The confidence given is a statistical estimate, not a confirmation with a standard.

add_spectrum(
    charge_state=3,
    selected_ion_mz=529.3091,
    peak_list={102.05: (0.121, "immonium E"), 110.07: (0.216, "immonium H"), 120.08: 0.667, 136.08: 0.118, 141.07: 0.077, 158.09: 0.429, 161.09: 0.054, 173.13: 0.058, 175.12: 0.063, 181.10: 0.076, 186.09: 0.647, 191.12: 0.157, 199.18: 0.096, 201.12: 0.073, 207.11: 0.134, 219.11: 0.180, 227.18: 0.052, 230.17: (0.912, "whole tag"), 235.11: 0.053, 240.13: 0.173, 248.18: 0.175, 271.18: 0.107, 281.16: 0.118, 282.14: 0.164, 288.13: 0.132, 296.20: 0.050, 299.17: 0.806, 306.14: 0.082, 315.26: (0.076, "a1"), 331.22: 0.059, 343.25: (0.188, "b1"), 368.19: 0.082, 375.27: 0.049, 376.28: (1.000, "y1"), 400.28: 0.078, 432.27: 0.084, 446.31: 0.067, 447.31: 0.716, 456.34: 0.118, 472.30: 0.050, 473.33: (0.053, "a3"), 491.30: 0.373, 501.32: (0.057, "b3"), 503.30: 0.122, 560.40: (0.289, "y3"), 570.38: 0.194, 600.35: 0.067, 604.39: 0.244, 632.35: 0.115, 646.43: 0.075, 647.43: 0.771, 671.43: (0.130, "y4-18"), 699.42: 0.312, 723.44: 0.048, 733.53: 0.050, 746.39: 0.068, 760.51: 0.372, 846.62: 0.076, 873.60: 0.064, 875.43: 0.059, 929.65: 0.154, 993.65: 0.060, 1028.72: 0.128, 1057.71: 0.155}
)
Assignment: (+229.16)-LSAAGMHEALK(+229.16) [highly likely, 90%]
Mods: a TMT 6/10/11-plex tag on the N-terminus and a TMT 6/10/11-plex tag on K11; Formula: C64[13C]8H122N16[15N]2O19S; Theoretical neutral mass: 1584.9063 Da; Precursor mass error: -0.5 ppm; Matched intensity: 24%; From protein: 5-hydroxytryptamine receptor 7 (HTR7, P34969); Observed mass: 1584.905 Da

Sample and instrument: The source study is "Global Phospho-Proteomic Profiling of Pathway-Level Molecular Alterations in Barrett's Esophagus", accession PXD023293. Sample source (organism): Homo sapiens. Conditions of this sample: material: esophageal biopsy; multiplexed: Barrett's esophagus, paired adjacent normal and non-Barrett's control biopsies. The proteins underwent trypsin digestion. Data acquired on Q Exactive HF-X. Peaks come from MaxQuant's processed lists, in which most multiply charged fragments are given as 1+.